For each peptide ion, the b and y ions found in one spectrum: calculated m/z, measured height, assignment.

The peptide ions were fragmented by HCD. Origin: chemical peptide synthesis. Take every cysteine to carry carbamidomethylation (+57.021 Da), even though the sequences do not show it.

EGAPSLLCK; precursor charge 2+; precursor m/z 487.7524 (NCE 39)
147.113 16 y1
187.071 41 b2
258.108 1 b3
307.143 100 y2
359.202 32 y6^2+
420.228 38 y3
533.312 21 y4
620.344 58 y5
717.396 28 y6

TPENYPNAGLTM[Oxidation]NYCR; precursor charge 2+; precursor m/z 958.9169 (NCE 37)
175.119 28 y1
199.108 96 b2
328.150 57 b3
335.150 20 y2
442.193 100 b4
498.213 19 y3
605.257 28 b5
612.256 30 y4
656.792 7 y11^2+
759.291 8 y5
860.339 16 y6
973.423 7 y7
1030.444 26 y8
1101.482 16 y9
1215.525 13 y10
1312.577 67 y11
1475.641 6 y12
1589.683 4 y13

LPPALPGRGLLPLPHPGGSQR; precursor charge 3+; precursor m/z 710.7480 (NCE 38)
175.119 11 y1
211.144 15 b2
301.156 1 y6^2+
303.178 1 y2
369.686 3 y7^2+
379.234 9 b4
418.212 7 y8^2+
447.231 3 y4
486.803 12 b10^2+
492.318 2 b5
504.252 8 y5
543.345 3 b11^2+
591.872 9 b12^2+
601.305 91 y6
738.364 9 y7
819.963 20 y16^2+
835.417 36 y8
876.505 8 y17^2+
912.024 11 y18^2+
948.501 4 y9
960.550 100 y19^2+
972.599 7 b10
1009.076 4 y20^2+
1045.554 13 y10
1085.683 14 b11
1158.638 1 y11
1182.736 7 b12
1295.820 4 b13
1328.743 3 y13

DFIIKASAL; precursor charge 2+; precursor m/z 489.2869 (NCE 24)
132.102 17 y1
203.139 6 y2
263.103 89 b2
290.171 1 y3
358.239 17 y7^2+
361.208 2 y4
376.187 31 b3
388.221 1 b7^2+
423.740 1 b8^2+
431.773 3 y8^2+
489.303 44 y5
602.387 100 y6
617.366 1 b5
688.403 2 b6
715.471 82 y7
775.435 4 b7
846.472 8 b8
862.540 1 y8

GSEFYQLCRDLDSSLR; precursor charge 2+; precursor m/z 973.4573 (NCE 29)
175.119 25 y1
274.103 4 b3
421.172 3 b4
462.267 100 y4
577.294 4 y5
584.235 4 b5
617.814 3 y10^2+
690.378 25 y6
712.294 4 b6
805.405 6 y7
836.909 19 y13^2+
1141.510 4 b9
1256.536 20 b10
1369.620 3 b11
1484.647 58 b12
1771.796 5 b15

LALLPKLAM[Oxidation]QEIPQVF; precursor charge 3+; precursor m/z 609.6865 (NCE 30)
166.086 100 y1
185.128 12 b2
265.155 16 y2
298.213 14 b3
411.297 7 b4
490.266 5 y4
548.333 3 b10^2+
603.350 10 y5
612.855 12 b11^2+
781.952 27 b14^2+
831.487 9 b15^2+
1224.702 5 b11
1337.786 8 b12